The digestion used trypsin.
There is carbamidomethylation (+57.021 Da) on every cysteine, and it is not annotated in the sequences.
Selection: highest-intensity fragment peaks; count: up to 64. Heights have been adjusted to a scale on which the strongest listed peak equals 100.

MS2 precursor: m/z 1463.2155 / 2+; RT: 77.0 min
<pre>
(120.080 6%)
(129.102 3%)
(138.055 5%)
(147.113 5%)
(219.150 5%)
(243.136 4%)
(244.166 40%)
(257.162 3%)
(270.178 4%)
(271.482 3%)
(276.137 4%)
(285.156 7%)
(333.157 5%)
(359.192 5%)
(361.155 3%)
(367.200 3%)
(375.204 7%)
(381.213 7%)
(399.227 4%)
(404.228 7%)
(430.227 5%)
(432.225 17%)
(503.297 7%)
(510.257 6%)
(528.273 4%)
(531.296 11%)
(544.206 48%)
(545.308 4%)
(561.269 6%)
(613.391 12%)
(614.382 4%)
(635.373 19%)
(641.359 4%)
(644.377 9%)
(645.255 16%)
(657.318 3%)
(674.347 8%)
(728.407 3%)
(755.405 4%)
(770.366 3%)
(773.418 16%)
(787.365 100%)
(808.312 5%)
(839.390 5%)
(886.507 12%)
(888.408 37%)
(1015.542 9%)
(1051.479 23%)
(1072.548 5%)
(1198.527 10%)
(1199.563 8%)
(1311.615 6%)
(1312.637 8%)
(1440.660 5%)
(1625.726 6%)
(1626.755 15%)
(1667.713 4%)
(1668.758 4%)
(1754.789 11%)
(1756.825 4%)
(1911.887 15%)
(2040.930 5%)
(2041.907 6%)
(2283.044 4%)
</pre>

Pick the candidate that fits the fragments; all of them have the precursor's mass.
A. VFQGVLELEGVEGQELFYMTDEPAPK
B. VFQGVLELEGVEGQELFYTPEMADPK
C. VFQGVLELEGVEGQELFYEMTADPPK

B, VFQGVLELEGVEGQELFYTPEMADPK. Count the b and y ions that match: 17 for A, 21 for B and 17 for C.

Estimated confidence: 0.99
Fragment ions:
* 147.11 = y1
* 244.17 = y2
* 359.19 = y3
* 430.23 = y4
* 561.27 = y5
* 787.37 = y7
* 888.41 = y8
* 1051.48 = y9
* 1198.53 = y10
* 1311.62 = y11
* 1440.66 = y12
* 1625.73 = y14
* 1754.79 = y15
* 375.20 = b3
* 432.23 = b4
* 531.30 = b5
* 644.38 = b6
* 773.42 = b7
* 886.51 = b8
* 1015.54 = b9
* 1072.55 = b10
* 129.10 = y1-H2O
* 755.41 = b7-H2O
* 219.15 = a2
* 404.23 = a4
* 503.30 = a5
* 285.16 = internal-QGV
* 333.16 = internal-FQG
* 399.23 = internal-GVLE
* 544.21 = internal-PEMAD
* 120.08 = imm. F